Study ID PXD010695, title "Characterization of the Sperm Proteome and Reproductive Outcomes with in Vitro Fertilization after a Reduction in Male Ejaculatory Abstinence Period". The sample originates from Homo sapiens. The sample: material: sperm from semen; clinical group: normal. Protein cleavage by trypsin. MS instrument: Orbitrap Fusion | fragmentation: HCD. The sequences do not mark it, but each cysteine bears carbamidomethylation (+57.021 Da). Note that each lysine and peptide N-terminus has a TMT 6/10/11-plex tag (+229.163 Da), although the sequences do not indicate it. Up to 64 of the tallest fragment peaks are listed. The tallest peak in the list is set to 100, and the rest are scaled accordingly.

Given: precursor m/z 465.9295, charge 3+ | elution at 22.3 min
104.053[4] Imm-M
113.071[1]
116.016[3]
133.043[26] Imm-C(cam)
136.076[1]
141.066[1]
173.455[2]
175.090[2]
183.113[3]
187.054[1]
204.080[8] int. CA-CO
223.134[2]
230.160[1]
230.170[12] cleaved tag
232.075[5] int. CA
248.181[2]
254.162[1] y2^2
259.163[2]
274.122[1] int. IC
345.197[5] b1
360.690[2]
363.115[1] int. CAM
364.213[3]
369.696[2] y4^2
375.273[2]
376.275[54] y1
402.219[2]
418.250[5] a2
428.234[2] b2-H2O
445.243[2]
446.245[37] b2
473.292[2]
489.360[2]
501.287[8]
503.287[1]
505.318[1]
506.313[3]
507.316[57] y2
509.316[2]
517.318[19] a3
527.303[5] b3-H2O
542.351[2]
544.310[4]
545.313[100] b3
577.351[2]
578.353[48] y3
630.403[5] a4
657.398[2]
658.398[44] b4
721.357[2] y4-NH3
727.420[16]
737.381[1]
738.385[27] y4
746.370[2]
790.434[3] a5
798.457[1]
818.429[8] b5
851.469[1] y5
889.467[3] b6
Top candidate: DTVICAMK
Confidence in the match: 99%
Lower-ranked matches: nothing close
Modifications: only the fixed ones
Elemental formula: C54[13C]8H108N12[15N]2O17S2
Theoretical neutral mass: 1394.7667 Da
Precursor error: -0.0 ppm
Intensity explained: 86%
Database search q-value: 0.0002
Taxon: Homo sapiens
Precursor neutral mass: 1394.767 Da